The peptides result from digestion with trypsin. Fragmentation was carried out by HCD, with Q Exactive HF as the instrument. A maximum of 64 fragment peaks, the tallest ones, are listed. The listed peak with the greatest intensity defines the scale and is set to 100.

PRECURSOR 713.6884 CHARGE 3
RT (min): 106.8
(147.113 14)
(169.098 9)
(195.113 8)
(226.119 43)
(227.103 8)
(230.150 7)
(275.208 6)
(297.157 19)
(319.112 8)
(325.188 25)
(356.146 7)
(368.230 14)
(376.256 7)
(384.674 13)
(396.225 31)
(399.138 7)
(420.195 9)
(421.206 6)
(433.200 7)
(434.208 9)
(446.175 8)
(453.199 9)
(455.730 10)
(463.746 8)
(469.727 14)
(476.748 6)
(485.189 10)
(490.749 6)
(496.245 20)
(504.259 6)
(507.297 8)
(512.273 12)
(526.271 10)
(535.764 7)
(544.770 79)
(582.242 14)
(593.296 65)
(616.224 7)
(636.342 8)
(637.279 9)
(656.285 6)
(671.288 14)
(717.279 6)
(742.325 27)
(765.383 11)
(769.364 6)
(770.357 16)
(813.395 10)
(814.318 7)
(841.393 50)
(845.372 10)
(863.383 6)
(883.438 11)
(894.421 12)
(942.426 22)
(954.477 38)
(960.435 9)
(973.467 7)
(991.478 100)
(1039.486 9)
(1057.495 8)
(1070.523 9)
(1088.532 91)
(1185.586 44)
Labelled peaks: none
Sequence: no peptide assigned
Observed mass: 2138.043 Da